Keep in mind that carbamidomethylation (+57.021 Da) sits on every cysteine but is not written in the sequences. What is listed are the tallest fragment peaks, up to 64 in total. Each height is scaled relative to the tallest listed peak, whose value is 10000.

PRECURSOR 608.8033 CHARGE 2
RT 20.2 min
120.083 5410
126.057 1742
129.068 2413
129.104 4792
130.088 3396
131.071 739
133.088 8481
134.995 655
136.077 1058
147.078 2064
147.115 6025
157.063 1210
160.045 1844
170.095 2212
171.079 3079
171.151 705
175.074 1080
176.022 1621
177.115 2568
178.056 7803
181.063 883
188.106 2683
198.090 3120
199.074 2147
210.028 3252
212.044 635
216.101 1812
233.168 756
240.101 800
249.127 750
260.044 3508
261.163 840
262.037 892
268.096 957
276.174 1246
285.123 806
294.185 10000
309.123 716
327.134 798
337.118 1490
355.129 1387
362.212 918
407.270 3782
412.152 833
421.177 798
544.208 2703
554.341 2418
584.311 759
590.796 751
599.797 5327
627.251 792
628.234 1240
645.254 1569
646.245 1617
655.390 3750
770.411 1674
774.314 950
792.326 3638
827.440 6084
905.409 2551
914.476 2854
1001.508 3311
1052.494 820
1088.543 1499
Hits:
1. QSSSGDTFLFK [90%]
Modifications: none; Monoisotopic mass: 1215.5772 Da; Matched intensity: 61%; Bond coverage: 9 of 10; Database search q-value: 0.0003; Protein match: Nephrocystin-3 (Nphp3, Q7TNH6); Species: Mus musculus; Stretches of unproven order: G5-D6
Ions assigned: 147.115 y1 +K | 294.185 y2 +F | 407.270 y3 +L | 554.341 y4 +F | 655.390 y5 +T | 827.440 y7 +GD | 914.476 y8 +S | 1001.508 y9 +S | 1088.543 y10 +S | 216.101 b2 +QS | 129.104 y1-H2O | 130.088 y1-NH3 | 276.174 y2-H2O | 198.090 b2-H2O | 199.074 b2-NH3 | 285.123 b3-H2O | 544.208 b6-H2O | 645.254 b7-H2O | 646.245 b7-NH3 | 792.326 b8-H2O | 905.409 b9-H2O | 188.106 a2 | 599.797 p-H2O++ | 147.078 int SS-CO | 157.063 int SS-H2O | 175.074 int SS | 233.168 int FL-CO | 249.127 int TF | 261.163 int FL | 362.212 int TFL | 421.177 int GDTF | 120.083 Imm-F

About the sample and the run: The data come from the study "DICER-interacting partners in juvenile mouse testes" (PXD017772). The sample was prepared from Mus musculus. Anti-DICER or rabbit IgG immunoprecipitation from 17–18 dpp testis lysate, on-bead trypsin digestion; Easy-nLC1200 C18 nanoLC, 30 min gradient, Q Exactive HF-X data-dependent HCD top10; Mascot/Proteome Discoverer search. The sample: material: testis lysate; time: 17-18 days postpartum; treatment: anti-DICER immunoprecipitation; extract: immunoprecipitate, on-bead trypsin digest. Digestion was done with trypsin. The spectra come from Q Exactive HF-X, and fragmentation was by HCD.